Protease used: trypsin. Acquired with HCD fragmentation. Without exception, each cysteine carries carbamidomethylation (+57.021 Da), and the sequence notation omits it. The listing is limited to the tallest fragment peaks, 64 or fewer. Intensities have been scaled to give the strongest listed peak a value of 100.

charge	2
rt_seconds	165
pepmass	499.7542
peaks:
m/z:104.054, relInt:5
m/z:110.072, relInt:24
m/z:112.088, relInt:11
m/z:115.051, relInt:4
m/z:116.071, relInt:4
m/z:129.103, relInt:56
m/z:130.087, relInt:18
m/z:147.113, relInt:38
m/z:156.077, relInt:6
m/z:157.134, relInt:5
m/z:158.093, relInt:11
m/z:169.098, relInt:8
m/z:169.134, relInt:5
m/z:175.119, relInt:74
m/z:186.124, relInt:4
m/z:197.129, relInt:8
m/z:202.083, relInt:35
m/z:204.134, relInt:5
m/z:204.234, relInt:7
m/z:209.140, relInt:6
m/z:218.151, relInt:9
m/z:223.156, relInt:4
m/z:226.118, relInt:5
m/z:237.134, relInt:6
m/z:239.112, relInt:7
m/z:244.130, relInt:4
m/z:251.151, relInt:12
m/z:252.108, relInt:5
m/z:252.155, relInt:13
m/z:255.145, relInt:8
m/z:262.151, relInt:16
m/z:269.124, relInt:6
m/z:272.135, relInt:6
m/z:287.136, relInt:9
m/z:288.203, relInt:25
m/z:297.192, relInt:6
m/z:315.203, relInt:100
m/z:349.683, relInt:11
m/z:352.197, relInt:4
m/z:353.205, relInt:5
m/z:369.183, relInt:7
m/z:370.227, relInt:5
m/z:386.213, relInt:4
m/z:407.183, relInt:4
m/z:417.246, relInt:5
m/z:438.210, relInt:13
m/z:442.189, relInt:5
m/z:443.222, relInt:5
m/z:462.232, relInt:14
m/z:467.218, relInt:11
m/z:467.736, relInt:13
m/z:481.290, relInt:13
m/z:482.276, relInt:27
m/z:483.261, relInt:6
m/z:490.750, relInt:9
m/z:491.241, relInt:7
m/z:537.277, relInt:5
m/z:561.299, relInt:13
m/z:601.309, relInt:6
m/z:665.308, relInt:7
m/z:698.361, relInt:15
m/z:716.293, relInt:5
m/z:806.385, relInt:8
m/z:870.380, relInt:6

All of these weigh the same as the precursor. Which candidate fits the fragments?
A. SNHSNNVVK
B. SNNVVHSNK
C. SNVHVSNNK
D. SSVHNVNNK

(C)

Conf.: 99%
What each peak is: y1 (147.113); y4 (462.232); y5 (561.299); y6 (698.361); y6 2+ (349.683); b2 (202.083); b4 (438.210); b5 (537.277); y1-H2O (129.103); y1-NH3 (130.087); y2-NH3 (244.130); parent-H2O 2+ (490.750); parent-NH3 2+ (491.241); immonium H (110.072)